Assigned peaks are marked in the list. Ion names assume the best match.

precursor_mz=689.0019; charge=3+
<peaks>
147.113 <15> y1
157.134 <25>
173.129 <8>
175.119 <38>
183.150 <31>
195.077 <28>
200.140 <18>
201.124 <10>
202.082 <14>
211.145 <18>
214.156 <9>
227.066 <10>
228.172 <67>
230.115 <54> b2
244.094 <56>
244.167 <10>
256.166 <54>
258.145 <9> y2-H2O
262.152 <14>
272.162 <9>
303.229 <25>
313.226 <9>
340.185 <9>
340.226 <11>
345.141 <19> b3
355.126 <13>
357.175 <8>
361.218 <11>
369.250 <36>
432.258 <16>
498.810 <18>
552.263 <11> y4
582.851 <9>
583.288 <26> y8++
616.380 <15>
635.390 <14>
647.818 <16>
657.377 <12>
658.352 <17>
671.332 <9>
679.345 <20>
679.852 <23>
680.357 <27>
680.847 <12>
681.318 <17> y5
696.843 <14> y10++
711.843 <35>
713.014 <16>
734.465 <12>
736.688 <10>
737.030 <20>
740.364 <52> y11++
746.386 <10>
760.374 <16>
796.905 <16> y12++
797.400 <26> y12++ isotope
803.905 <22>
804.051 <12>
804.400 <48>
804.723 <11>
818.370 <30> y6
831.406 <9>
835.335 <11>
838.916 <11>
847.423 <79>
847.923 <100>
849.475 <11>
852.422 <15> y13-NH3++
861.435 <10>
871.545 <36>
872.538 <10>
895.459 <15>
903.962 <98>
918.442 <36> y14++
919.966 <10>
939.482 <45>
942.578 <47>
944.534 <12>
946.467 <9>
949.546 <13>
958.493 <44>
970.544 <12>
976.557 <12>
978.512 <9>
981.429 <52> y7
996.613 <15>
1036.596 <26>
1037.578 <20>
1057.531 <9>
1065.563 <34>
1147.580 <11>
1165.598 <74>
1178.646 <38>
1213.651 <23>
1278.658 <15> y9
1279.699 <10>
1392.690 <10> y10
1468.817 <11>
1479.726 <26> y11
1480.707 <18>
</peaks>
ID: TQDQISNIK(prop)YHEEFEK
ID confidence: very likely, 90%
Modified residues: propionylation on K9
Molecular formula: C91H137N23O32
Calculated mass: 2063.9800 Da
Bonds covered: 12 of 15
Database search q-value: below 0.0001
Source protein: LIM and SH3 domain protein 1 (LASP1, Q14847)
Protein's organism: Homo sapiens
Neutral mass: 2063.984 Da

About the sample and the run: The sample under study is from Homo sapiens. The protease here was trypsin. Fragment spectra were generated by HCD and measured on Q Exactive HF.